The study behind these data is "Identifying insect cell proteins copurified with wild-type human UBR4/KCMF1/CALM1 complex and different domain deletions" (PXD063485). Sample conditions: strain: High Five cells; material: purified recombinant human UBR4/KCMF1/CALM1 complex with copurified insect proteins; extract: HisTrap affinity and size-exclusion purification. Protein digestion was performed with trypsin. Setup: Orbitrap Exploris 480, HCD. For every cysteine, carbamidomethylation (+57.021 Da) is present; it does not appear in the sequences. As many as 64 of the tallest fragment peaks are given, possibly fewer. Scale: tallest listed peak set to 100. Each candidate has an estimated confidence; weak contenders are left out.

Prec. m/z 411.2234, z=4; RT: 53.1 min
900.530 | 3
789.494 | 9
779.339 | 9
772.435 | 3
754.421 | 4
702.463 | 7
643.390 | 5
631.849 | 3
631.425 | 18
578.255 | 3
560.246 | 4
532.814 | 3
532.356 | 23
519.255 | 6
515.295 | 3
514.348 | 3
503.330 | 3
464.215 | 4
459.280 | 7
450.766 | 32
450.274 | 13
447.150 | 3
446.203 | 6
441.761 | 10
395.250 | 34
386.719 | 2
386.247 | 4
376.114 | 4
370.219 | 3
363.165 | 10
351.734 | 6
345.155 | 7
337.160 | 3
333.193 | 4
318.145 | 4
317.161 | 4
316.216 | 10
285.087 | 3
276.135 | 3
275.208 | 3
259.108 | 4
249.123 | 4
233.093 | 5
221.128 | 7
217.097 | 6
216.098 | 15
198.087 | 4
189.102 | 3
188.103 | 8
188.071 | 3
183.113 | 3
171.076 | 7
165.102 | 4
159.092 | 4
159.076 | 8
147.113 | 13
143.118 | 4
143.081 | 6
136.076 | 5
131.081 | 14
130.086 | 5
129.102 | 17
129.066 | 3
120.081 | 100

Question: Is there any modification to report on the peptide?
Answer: The answer is no.

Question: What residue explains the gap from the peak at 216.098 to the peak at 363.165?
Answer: It works out to 147.067, which fits phenylalanine (F) (residue mass 147.068).

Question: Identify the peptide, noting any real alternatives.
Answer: NTFTNFQSAVTRKK
Match confidence: 99%
Other possibilities: none close

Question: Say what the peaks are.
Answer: 120.081 imm F, 395.250 y7^2, 450.766 y8-NH3^2, 532.356 y4, 631.425 y5, 129.102 y1-H2O, 216.098 b2, 131.081 int SA-CO, 450.274 y8-H2O^2, 147.113 y1, 316.216 y5^2, 363.165 b3, 789.494 y7, 188.103 a2, 159.076 int SA, 702.463 y6, 459.280 y8^2, 345.155 b3-H2O, 221.128 int TF-CO, 446.203 b4-H2O, 351.734 y6^2, 130.086 y1-NH3, 198.087 b2-H2O, 560.246 b5-H2O, 464.215 b4, 249.123 int TF, 386.247 y7-H2O^2, 276.135 int FQ, 532.814 y9^2, 631.849 y11-NH3^2, 275.208 y2, 578.255 b5, 514.348 y4-H2O, 900.530 y8-NH3

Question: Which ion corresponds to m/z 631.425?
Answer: m/z: 631.425 | Ion: y5 | Description: the last 5 residues (VTRKK), charge 1+

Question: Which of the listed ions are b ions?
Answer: b2, b3, b4 and b5.

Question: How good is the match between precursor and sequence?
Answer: The error is +0.6 ppm, given a calculated m/z of 411.2231.